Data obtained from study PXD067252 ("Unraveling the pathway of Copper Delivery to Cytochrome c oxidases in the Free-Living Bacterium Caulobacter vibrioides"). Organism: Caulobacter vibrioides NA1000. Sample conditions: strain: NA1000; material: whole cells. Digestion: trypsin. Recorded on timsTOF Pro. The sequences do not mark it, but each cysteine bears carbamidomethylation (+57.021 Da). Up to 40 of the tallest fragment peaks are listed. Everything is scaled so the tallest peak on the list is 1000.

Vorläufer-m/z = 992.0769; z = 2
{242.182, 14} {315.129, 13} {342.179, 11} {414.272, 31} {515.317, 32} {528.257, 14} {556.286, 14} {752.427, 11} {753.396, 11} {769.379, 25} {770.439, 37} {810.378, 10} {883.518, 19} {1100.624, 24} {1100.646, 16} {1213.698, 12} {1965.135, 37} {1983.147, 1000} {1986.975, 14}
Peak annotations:
1983.15: p
770.44: b7
515.32: y5
414.27: y4
1100.62: y11
883.52: b8
242.18: b2
1213.70: y12
753.40: b7-17
752.43: b7-18
ID: LKADQTLIGQTVTVTGPLK [90%]
Mods: none | Elemental formula: C88H155N23O28 | Matched intensity: 88% | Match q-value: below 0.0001 | Organism: Caulobacter vibrioides | Measured neutral mass: 1982.139 Da